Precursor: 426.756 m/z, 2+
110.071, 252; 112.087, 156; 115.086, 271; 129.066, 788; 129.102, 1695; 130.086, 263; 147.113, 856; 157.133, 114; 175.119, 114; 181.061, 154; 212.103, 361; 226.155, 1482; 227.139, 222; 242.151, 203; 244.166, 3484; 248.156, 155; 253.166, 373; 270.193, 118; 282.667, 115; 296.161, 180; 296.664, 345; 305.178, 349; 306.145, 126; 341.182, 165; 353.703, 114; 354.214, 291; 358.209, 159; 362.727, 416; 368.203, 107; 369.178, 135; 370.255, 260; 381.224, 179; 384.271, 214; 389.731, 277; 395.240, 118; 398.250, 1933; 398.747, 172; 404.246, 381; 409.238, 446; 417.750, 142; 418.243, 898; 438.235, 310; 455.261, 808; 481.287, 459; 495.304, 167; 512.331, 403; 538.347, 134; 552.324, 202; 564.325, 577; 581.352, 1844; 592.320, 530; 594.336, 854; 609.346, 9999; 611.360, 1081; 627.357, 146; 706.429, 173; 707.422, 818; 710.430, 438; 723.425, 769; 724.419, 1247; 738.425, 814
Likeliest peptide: GAIRPNPK - secure
Elemental formula: C37H65N13O10 | Precursor neutral mass: 851.497 Da | Order not shown by the fragments: G1-A2
Marked peaks: b6 (609.35) | y2 (244.17) | b4 (398.25) | a6 (581.35) | y1-H2O (129.10) | y2-H2O (226.16) | y5 (611.36) | prec-NH3++ (418.24) | y1 (147.11) | y5-NH3 (594.34) | y6-NH3 (707.42) | y4 (455.26) | b2 (129.07) | b6-NH3 (592.32) | internal IRPN (481.29) | y6++ (362.73) | internal PN (212.10) | b6++ (305.18) | b6-NH3++ (296.66) | y4-NH3 (438.24) | y6-NH3++ (354.21) | y7-NH3++ (389.73) | y1-NH3 (130.09) | a4 (370.26) | y2-NH3 (227.14) | b3 (242.15) | b4-NH3 (381.22) | b5 (495.30) | y3-NH3 (341.18) | y3 (358.21) | imm R-NH3 (112.09) | b5++ (248.16) | prec-H2O++ (417.75) | internal IR (270.19) | b7++ (353.70) | internal RPN (368.20)

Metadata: The digest was prepared with trypsin. Acquired on Orbitrap Exploris 480 with HCD.